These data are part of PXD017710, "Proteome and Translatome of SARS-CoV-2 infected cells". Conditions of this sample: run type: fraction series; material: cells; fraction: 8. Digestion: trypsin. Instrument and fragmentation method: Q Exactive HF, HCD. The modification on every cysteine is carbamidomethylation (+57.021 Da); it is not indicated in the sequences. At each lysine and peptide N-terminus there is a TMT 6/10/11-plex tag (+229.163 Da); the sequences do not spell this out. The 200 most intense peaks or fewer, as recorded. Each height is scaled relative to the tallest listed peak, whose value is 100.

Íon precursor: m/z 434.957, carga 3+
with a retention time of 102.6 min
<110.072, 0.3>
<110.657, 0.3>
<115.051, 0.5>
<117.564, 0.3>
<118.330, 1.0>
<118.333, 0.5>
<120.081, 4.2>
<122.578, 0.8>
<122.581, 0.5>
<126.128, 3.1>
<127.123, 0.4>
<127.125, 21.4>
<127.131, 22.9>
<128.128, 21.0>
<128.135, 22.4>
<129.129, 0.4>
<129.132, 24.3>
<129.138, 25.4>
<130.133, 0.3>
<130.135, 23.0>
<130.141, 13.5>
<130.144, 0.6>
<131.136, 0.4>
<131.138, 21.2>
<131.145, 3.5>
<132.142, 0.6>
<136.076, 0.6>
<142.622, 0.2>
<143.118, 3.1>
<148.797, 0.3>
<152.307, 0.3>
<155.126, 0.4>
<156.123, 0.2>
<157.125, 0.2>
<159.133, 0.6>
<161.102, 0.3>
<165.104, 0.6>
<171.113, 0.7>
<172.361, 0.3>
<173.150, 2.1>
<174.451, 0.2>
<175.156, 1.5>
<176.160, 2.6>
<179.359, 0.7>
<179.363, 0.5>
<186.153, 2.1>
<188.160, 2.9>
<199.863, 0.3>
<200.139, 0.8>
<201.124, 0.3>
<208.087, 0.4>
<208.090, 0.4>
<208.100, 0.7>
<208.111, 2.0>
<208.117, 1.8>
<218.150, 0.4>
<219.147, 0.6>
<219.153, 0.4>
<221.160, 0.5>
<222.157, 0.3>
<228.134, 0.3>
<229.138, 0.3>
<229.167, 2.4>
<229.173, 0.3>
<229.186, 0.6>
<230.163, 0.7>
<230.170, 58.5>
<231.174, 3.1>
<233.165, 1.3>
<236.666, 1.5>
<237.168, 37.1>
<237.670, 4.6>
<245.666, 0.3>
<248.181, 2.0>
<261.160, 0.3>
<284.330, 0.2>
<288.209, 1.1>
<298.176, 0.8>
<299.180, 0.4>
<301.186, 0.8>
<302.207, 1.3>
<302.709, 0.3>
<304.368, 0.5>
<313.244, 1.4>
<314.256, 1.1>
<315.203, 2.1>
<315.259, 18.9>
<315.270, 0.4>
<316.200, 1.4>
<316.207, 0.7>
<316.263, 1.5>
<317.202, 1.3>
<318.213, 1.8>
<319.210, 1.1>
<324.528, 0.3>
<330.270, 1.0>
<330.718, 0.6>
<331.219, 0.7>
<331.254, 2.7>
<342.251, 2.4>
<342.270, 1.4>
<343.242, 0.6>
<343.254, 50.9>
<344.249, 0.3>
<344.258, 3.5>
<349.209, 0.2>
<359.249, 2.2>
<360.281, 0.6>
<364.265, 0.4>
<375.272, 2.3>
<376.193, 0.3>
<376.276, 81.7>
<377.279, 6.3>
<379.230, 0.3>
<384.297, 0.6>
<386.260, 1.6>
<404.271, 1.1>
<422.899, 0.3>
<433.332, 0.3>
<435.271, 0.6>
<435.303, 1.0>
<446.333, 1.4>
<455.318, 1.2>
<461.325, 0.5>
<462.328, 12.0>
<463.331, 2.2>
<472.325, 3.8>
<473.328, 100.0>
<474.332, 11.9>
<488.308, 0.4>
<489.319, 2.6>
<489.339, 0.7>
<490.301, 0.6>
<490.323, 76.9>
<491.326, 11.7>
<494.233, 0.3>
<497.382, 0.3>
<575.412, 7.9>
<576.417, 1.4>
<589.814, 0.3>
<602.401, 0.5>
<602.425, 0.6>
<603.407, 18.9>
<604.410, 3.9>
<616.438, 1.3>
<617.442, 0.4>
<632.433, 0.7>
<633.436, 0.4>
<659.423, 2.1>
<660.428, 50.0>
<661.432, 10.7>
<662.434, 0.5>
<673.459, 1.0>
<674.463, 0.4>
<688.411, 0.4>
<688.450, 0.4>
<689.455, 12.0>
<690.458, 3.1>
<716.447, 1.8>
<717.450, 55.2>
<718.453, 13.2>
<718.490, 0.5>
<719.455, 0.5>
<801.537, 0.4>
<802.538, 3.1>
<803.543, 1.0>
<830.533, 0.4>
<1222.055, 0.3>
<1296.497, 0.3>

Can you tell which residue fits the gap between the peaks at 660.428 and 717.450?
It works out to 57.022, which fits glycine (G) (residue mass 57.021).

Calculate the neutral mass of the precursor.
1301.849 Da, where the mass equals 3 times (m/z − 1.00728).

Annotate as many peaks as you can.
376.28 [y1 +K], 473.33 [y2 +P], 237.17 [y2^2], 343.25 [b1 +L], 490.32 [b2 +F], 603.41 [b3 +I], 660.43 [b4 +G], 717.45 [b5 +G], 830.53 [b6 +I], 359.25 [y1-NH3], 455.32 [y2-H2O], 315.26 [a1], 462.33 [a2], 575.41 [a3], 632.43 [a4], 689.46 [a5], 802.54 [a6], 115.05 [internal GG], 143.12 [internal IG-CO], 171.11 [internal IG], 228.13 [internal IGG], 233.17 [internal FI-CO], 261.16 [internal FI], 120.08 [immonium F], 230.17 [cleaved tag], 126.13 [reporter], 127.12 [reporter], 127.13 [reporter], 127.13 [reporter], 128.13 [reporter], 128.14 [reporter], 129.13 [reporter], 129.13 [reporter], 129.14 [reporter], 130.13 [reporter], 130.14 [reporter], 130.14 [reporter], 130.14 [reporter], 131.14 [reporter], 131.14 [reporter], 131.15 [reporter], 132.14 [reporter isotope], 231.17 [cleaved tag isotope], 237.67 [y2^2 isotope], 344.26 [b1 isotope], 377.28 [y1 isotope], 463.33 [a2 isotope], 474.33 [y2 isotope], 491.33 [b2 isotope], 576.42 [a3 isotope], 604.41 [b3 isotope], 633.44 [a4 isotope], 661.43 [b4 isotope], 662.43 [b4 2nd isotope], 690.46 [a5 isotope], 718.45 [b5 isotope], 719.46 [b5 2nd isotope], 803.54 [a6 isotope]

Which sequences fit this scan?
1. LFIGGIPK (prob. 99%)

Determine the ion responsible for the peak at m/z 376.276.
The peak at m/z 376.276 is y1: the last residue (K), charge 1+.